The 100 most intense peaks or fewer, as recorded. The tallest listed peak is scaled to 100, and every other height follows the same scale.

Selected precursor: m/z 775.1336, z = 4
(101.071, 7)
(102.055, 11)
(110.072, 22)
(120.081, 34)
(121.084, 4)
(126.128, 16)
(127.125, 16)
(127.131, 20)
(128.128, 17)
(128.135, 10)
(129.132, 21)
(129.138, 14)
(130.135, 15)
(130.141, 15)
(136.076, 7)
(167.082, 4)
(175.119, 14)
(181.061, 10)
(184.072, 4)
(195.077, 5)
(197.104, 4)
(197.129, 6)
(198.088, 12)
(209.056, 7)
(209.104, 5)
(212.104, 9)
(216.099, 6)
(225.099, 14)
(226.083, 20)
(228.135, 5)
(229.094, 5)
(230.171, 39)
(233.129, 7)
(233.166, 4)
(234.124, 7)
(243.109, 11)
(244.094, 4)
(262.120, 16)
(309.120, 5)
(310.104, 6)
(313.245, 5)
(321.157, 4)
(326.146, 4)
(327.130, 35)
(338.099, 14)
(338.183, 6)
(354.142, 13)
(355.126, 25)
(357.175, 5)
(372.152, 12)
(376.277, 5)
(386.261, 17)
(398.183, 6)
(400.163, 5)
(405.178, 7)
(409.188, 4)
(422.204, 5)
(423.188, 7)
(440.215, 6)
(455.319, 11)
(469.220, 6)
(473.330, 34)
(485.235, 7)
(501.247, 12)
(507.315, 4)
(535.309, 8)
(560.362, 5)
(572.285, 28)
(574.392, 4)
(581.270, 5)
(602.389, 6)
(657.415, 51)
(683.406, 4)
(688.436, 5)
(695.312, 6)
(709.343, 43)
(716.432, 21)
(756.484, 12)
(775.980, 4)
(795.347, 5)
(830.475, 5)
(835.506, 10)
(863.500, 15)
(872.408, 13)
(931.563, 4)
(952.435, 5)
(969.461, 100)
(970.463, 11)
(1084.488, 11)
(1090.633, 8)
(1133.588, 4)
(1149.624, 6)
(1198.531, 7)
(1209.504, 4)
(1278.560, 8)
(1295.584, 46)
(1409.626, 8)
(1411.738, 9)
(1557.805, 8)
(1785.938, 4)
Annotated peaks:
969.461: y7
1295.584: y10
709.343: y5
230.171: whole tag
327.130: internal-PND
120.081: imm. F
572.285: y4
355.126: b3-17
110.072: imm. H
129.132: reporter ion
716.432: internal-NPK(+229.16)F
226.083: b2-17
127.131: reporter ion
128.128: reporter ion
262.120: internal-FN
127.125: reporter ion
126.128: reporter ion
130.135: reporter ion
130.141: reporter ion
863.500: internal-PK(+229.16)FNF
129.138: reporter ion
175.119: y1
225.099: b2-18
354.142: b3-18
872.408: y6
372.152: b3
501.247: y3
455.319: internal-PK(+229.16)
970.463: y7 M+1
243.109: b2
1084.488: y8
102.055: imm. E
128.135: reporter ion
212.104: internal-NP
1278.560: y10-17
1409.626: y11
1557.805: b11-18
1198.531: y9
101.071: a1
234.124: internal-FN-28
485.235: b4
136.076: imm. Y
602.389: internal-PK(+229.16)F
216.099: internal-NE-28
338.183: y2
398.183: internal-PYH
695.312: b6-18
469.220: internal-PYHA
1149.624: b8-18
229.094: internal-NN
952.435: y7-17
581.270: b5-18
795.347: internal-PYHAYY
209.104: internal-HA
228.135: internal-IN
326.146: internal-NNP
121.084: imm. F M+1
244.094: internal-NE
409.188: internal-FNF
321.157: y2-17
683.406: internal-NNPK(+229.16)
Interpretation: QNEINNPK(+229.16)FNFLNPNDPYHAYYR
How sure: 0.99
Elemental formula: C139[13C]4H202N37[15N]O40; Calculated mass: 3096.5045 Da; Precursor mass error: +0.3 ppm; Intensity explained: 73%; Backbone bonds with an ion: 14 of 22; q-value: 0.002; Species: Homo sapiens; Precursor neutral mass: 3096.505 Da

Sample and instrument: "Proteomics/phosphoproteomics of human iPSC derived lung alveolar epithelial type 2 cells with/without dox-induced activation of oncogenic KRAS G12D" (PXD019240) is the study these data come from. In terms of species, the sample is from Homo sapiens. Sample details: strain: iPSC line with NKX2-1 GFP and SFTPC tdTomato reporters; material: iPSC-derived alveolar epithelial type 2 cells; genotype: doxycycline-inducible KRAS G12D in AAVS1; extract: whole proteome; tmt mix: doxycycline vs vehicle. The protease here was trypsin. MS used: Q Exactive HF-X. Peaks come from MaxQuant's processed lists, in which most multiply charged fragments are given as 1+.